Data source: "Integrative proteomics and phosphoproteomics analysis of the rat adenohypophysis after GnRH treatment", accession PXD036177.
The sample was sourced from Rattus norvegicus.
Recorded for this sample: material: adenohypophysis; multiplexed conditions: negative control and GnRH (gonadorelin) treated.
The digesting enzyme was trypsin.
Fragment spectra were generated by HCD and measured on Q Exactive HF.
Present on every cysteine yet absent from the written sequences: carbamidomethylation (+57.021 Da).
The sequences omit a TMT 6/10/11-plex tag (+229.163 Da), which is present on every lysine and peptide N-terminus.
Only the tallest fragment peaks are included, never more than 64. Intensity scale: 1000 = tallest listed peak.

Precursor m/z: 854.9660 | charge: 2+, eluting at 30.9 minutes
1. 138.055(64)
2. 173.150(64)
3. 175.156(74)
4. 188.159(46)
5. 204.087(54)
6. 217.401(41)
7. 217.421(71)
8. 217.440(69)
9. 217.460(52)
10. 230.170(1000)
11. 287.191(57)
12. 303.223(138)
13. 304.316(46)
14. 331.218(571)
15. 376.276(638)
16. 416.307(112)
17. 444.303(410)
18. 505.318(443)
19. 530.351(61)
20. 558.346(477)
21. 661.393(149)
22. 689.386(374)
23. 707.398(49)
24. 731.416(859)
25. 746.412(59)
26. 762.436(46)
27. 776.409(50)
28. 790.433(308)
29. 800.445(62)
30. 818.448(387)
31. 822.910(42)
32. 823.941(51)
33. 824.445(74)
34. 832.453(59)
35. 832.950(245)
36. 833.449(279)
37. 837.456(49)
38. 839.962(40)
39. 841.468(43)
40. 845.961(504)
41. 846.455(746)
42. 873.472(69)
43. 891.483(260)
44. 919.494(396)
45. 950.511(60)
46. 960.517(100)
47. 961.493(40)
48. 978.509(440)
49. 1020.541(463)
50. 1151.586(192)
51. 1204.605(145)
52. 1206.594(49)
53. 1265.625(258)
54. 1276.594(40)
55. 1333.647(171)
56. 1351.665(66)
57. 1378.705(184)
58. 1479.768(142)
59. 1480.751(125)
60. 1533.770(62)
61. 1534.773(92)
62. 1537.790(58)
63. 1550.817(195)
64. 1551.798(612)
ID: TLNMTTSPEEK
ID confidence: confident, 99%
Precursor error: +3.3 ppm; Intensity explained: 75%; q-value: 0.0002; Source protein: GMP synthase [glutamine-hydrolyzing] (Gmps, Q4V7C6); Protein positions: 326-336; Taxon: Rattus norvegicus; Precursor neutral mass: 1707.917 Da; Residues the ladder does not order: P8-E9
Explained peaks: cleaved tag (230.170); a1 (303.223); b1 (331.218); y1 (376.276); a2 (416.307); b2 (444.303); y2 (505.318); a3 (530.351); b3 (558.346); a4 (661.393); b4 (689.386); y4 (731.416); a5 (762.436); b5 (790.433); y5 (818.448); prec-18(2+) (845.961); prec-17(2+) (846.455); b6-18 (873.472); b6 (891.483); y6 (919.494); b7-17 (961.493); b7 (978.509); y7 (1020.541); y8 (1151.586); b9 (1204.605); y9 (1265.625); b10 (1333.647); y10 (1378.705)